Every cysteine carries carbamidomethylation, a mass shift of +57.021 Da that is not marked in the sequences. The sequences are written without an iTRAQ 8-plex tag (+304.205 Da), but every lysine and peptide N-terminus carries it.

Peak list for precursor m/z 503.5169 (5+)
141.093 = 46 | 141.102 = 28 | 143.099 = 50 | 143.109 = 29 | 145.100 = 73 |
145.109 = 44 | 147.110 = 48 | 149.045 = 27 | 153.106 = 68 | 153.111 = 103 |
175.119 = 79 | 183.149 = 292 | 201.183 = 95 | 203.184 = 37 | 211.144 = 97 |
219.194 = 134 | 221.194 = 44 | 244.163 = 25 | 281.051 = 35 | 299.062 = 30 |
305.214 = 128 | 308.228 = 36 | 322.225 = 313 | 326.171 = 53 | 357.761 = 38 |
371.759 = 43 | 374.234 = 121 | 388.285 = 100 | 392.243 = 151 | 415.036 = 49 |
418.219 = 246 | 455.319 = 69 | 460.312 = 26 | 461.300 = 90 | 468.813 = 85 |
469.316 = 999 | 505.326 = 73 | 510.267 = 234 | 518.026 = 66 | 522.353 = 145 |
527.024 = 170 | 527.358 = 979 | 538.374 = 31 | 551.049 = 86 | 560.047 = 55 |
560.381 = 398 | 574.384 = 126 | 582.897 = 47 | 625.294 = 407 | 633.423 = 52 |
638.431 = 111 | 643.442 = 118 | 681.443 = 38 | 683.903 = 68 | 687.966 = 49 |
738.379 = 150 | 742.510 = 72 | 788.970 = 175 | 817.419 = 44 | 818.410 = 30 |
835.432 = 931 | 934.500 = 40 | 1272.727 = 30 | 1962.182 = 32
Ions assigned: y1 = 175.119 | int PL-CO = 183.149 | int PL = 211.144 | intact tag = 305.214 | int PID = 326.171 | b1 = 392.243 | y7^2+ = 418.219 | b3-H2O^2+ = 460.312 | b3^2+ = 469.316 | b2 = 505.326 | y4 = 510.267 | b6^3+ = 527.358 | b7^3+ = 560.381 | b5^2+ = 574.384 | y5 = 625.294 | int LKP = 643.442 | y9^2+ = 683.903 | y6 = 738.379 | int PLKV = 742.510 | y11^2+ = 788.970 | y7-H2O = 817.419 | y7-NH3 = 818.410 | y7 = 835.432 | y8 = 934.500
Sequence: SLKPLKVPIDSTFR (confidence 0.99)
Theoretical neutral mass: 2512.5509 Da; Precursor error: -1.1 ppm; Share of listed intensity explained: 68%; Bonds covered: 10 of 13; Order not fixed by the main ion series: P4-L5, S11-F13

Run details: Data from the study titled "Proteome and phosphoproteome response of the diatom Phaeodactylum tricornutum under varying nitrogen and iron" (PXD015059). This sample is of Phaeodactylum tricornutum origin. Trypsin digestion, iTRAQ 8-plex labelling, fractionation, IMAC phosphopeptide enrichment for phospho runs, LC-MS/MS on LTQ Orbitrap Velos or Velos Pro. Experimental condition: material: cells; fraction: fraction 3. The instrument was LTQ Orbitrap Velos.